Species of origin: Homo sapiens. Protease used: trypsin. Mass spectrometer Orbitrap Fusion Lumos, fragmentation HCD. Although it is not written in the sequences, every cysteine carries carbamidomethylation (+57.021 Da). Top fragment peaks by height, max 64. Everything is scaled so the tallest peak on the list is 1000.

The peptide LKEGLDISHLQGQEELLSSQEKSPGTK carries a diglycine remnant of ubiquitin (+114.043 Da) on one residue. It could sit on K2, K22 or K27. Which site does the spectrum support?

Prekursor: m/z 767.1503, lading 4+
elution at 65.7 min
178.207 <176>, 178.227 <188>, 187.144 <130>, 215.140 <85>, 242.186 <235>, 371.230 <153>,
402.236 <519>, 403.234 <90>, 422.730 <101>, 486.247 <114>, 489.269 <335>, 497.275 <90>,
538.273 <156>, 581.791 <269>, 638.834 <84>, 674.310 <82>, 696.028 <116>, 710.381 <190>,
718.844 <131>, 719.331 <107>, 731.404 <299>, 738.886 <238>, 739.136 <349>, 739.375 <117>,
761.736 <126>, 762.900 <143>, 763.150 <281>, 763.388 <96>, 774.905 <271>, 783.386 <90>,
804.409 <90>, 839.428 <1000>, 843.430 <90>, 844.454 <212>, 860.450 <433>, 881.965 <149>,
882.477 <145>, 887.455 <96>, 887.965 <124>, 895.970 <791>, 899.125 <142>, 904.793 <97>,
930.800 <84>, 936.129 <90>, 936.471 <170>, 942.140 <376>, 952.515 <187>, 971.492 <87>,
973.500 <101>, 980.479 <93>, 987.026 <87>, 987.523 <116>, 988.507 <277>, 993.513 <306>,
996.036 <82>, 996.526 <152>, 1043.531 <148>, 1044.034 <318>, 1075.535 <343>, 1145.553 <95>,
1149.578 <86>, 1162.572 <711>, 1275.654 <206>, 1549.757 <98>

LKEGLDISHLQGQEELLSSQEK(gg)SPGTK, with K22 as the site. There is a fit between y4 at 402.236 and y5 at 489.269 and K22, and none between y4 at 402.236 and y5 at 489.269 and K27. The modification must be on K22, not on K2, to fit b15²⁺ at 839.428, b16²⁺ at 895.970 and y10 at 1162.572.

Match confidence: confident
Fragment matches:
242.186	b2
371.230	b3
402.236	y4
486.247	y8-NH3²⁺
489.269	y5
497.275	b9²⁺
538.273	y9²⁺
581.791	y10²⁺
710.381	b13²⁺
731.404	y6
762.900	parent-NH3⁴⁺
763.150	parent-NH3⁴⁺ 13C
774.905	b14²⁺
839.428	b15²⁺
843.430	y7-NH3
860.450	y7
887.455	b16-NH3²⁺
887.965	b16-NH3²⁺ 13C
895.970	b16²⁺
899.125	y24³⁺
942.140	y25³⁺
952.515	b17²⁺
971.492	y8-NH3
980.479	y17²⁺
987.026	b18-H2O²⁺
987.523	b18-NH3²⁺
988.507	y8
996.036	b18²⁺
1075.535	y9
1145.553	y10-NH3
1162.572	y10
1275.654	y11